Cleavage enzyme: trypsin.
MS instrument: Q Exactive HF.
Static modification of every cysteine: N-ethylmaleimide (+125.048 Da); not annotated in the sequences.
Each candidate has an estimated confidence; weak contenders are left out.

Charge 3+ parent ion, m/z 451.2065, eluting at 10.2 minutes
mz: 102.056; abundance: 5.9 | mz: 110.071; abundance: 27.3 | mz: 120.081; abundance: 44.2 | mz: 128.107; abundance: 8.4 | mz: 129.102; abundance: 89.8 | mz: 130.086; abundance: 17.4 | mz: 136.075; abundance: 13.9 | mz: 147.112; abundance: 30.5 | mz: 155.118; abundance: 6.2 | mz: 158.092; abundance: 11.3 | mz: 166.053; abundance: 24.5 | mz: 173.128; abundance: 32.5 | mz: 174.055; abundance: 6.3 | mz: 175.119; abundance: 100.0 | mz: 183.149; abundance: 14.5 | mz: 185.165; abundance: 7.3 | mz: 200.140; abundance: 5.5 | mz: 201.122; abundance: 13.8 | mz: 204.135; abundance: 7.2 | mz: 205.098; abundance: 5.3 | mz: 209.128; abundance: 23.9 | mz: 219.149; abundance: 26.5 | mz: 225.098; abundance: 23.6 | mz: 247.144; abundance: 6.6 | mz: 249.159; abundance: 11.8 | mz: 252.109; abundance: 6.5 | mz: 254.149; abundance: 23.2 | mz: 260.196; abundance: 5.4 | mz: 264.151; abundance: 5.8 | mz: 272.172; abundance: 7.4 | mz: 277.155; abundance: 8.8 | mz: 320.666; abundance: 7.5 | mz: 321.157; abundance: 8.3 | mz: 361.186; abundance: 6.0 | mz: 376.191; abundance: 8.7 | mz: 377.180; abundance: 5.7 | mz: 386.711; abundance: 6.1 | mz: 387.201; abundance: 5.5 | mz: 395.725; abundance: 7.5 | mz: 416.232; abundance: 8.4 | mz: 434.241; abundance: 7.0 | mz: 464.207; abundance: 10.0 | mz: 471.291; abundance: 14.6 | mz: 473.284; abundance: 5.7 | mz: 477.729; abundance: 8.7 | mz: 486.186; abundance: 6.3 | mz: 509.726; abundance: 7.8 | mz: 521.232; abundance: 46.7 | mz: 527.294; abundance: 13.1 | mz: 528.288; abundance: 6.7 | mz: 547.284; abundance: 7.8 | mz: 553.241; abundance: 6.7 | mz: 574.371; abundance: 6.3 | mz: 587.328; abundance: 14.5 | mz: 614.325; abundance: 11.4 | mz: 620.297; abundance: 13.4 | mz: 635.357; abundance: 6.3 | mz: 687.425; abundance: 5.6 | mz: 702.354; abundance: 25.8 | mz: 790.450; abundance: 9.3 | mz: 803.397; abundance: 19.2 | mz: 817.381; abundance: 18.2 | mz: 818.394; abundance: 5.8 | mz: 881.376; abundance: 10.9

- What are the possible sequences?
  VFSHNM[Oxidation]VGSSDR, high, 99%

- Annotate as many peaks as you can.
  175.119 (y1); 377.180 (y3); 464.207 (y4); 521.232 (y5); 620.297 (y6); 881.376 (y8); 509.726 (y9²⁺); 553.241 (y10²⁺); 247.144 (b2); 158.092 (y1-NH3); 252.109 (y5-H2O²⁺); 817.381 (y8-CH4SO); 219.149 (a2); 110.071 (immonium H); 120.081 (immonium F)

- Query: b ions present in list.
  b2.

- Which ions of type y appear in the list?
  y1, y3, y4, y5, y6, y8, y9 and y10.

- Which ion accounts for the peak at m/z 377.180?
  It is y3 at m/z 377.180: the last 3 residues (SDR), charge 1+.

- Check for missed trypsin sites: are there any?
  None present.